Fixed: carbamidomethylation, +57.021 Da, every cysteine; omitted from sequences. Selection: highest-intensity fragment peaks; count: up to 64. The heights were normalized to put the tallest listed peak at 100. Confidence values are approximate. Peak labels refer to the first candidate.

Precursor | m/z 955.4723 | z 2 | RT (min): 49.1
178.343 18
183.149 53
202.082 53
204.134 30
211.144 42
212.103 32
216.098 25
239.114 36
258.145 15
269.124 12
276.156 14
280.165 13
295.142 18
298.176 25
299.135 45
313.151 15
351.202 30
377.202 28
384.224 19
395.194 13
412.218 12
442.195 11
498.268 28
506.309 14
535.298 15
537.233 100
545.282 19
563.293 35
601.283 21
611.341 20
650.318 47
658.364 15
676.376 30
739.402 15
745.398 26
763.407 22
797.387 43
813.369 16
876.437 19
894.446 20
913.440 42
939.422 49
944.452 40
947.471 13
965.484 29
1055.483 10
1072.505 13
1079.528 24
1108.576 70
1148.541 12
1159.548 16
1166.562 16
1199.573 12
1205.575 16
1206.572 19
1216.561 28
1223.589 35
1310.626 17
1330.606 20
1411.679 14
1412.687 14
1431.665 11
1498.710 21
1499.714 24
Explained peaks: 202.082: b2, 204.134: y2, 280.165: int. PLS-H2O, 298.176: int. PLS, 299.135: b3, 351.202: y3, 384.224: a4, 395.194: b4-NH3, 412.218: b4, 498.268: y4, 601.283: int. PLSTSD, 739.402: y6, 797.387: y15-H2O^2, 1108.576: y10, 1206.572: y11-NH3, 1223.589: y11, 1310.626: y12, 1411.679: y13, 1412.687: y13 13C, 1498.710: y14, 1499.714: y14 13C
Peptide: SNPLSTSDPNSAQIFFGK - secure, 99%
Elemental formula: C84H128N22O29; Matched intensity: 35%; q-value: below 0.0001; Taxon: Arabidopsis thaliana; Order not shown by the fragments: S1-N2, P9-A12, Q13-I14, G17-K18
Looks chimeric with: HTGPGILSMANSGPNTNGSQFFICTEK [z=3] - 239.114: b2, 276.156: y2, 377.202: y3, 537.233: y4, 563.293: b6, 650.318: y5, 676.376: b7, 763.407: b8, 894.446: b9, 944.452: y7, 965.484: b10, 1072.505: y8, 1079.528: b11, 1159.548: y9, 1166.562: b12, 1216.561: y10, 1330.606: y11

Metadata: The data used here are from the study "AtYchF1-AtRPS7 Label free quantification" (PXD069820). Organism: Arabidopsis thaliana. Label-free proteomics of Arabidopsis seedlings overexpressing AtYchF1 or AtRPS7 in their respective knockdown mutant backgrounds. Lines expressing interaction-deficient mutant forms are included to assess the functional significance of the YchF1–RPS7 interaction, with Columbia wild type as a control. Sample conditions: material: whole seedlings; time: 11 days old. Proteins were proteolysed with trypsin. Acquisition: HCD on Orbitrap Fusion Lumos.